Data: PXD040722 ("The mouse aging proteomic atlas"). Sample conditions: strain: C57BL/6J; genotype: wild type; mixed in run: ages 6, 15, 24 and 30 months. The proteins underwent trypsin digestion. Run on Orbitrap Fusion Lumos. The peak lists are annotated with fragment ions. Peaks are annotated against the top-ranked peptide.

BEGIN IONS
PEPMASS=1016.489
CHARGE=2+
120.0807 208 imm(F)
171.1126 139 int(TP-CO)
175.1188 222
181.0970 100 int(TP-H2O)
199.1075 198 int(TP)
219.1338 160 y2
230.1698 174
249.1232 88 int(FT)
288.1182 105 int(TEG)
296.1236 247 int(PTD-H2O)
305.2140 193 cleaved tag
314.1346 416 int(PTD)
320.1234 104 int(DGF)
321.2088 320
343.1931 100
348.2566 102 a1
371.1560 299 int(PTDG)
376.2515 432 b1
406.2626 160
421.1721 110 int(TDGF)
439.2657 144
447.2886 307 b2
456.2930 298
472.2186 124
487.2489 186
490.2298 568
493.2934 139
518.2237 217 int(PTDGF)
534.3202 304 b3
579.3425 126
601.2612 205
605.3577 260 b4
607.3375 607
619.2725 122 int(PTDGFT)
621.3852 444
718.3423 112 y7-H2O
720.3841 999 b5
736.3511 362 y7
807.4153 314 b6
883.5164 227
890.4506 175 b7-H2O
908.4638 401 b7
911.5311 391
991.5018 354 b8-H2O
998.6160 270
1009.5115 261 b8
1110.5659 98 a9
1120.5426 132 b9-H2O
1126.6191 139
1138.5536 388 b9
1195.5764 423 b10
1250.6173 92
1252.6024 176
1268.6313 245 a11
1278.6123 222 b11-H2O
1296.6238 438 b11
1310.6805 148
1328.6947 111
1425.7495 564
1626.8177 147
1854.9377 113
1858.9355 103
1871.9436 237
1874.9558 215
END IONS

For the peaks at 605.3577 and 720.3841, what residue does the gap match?
The step is 115.0264; aspartate (D) has residue mass 115.0269 and matches it.

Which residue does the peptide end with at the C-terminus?
V (valine).

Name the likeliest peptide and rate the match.
(+304.21)-AASADSTTEGTPTDGFTV
Probability: 99%

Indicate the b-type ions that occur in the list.
b1, b2, b3, b4, b5, b6, b7, b8, b9, b10 and b11.